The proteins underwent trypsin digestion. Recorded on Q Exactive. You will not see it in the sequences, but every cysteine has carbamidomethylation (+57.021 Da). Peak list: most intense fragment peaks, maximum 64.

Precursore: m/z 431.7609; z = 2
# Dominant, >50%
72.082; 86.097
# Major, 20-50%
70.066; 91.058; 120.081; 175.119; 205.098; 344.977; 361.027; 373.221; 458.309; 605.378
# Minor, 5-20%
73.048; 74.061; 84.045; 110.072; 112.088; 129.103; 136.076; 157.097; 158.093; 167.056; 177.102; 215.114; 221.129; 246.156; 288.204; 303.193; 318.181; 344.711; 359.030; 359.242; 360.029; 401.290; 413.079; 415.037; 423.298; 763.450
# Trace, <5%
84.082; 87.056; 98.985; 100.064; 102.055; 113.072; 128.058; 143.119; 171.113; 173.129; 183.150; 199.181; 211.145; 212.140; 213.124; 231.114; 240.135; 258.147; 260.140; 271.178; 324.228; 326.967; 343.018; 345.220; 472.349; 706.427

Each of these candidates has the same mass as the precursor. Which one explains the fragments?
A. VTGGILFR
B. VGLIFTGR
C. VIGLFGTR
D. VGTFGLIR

D, which is VGTFGLIR. Matched b and y ion counts: 5 for A, 4 for B, 2 for C and 10 for D.

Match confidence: 0.99
Annotated peaks: 72.08 is imm. V, 74.06 is imm. T, 86.10 is imm. L/I, 112.09 is imm. R-NH3, 120.08 is imm. F, 129.10 is a2, 143.12 is int. GL-CO, 157.10 is b2, 158.09 is y1-NH3, 171.11 is int. GL, 175.12 is y1, 177.10 is int. FG-CO, 205.10 is int. FG, 240.14 is b3-H2O, 258.15 is b3, 271.18 is y2-NH3, 288.20 is y2, 303.19 is y5^2, 318.18 is int. FGL, 344.71 is y6-H2O^2, 373.22 is y7-H2O^2, 401.29 is y3, 458.31 is y4, 605.38 is y5, 706.43 is y6, 763.45 is y7